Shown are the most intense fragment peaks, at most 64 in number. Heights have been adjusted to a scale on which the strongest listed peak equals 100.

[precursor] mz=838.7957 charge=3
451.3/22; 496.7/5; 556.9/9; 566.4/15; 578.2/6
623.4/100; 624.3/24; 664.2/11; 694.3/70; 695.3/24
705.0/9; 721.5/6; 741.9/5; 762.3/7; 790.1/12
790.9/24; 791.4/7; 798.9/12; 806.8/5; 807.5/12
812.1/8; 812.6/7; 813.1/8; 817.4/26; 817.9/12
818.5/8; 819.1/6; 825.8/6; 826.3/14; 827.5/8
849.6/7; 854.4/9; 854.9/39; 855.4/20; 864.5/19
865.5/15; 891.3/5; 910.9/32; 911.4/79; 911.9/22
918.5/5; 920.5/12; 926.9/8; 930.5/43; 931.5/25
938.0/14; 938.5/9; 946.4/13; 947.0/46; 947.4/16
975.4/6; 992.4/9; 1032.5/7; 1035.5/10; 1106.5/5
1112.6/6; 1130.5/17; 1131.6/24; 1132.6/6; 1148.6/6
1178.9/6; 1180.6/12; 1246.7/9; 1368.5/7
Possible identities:
#1 [TMTpro]-VENAVITVDYNGAGLAGDK[TMTpro], probability 0.99
Modified residues: a TMTpro tag on the N-terminus and a TMTpro tag on K19
Mass error: +1.2 ppm
Intensity explained: 62%
Cleavages seen: 12 of 18
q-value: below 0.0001
Protein: Secreted protein (KY5_4572c, A0A291QCS6)
Protein positions: 204-222
Species: Streptomyces formicae
Peak assignments: 451.3 -> y1 | 496.7 -> y8 2+ | 566.4 -> y2 | 623.4 -> y3 | 624.3 -> y3 isotope | 694.3 -> y4 | 695.3 -> y4 isotope | 705.0 -> b10 2+ | 790.9 -> b12 2+ | 807.5 -> y5 | 817.4 -> b5 | 826.3 -> b13 2+ | 849.6 -> y14 2+ | 854.9 -> b14 2+ | 864.5 -> y6 | 911.4 -> b15 2+ | 918.5 -> y7-NH3 | 930.5 -> b6 | 931.5 -> b6 isotope | 947.0 -> b16 2+ | 992.4 -> y8 | 1032.5 -> b18 2+ | 1106.5 -> y9 | 1112.6 -> b8-H2O | 1130.5 -> b8

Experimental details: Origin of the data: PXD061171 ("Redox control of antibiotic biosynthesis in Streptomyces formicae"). Taxonomy: Streptomyces formicae. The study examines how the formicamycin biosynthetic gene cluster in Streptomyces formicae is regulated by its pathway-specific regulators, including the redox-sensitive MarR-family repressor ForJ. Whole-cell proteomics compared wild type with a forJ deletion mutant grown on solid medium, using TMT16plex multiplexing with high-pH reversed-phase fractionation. The protease here was trypsin. Spectra from Orbitrap Eclipse, fragmentation method CID. Low-resolution MS/MS; allow 0.5 m/z on fragment masses.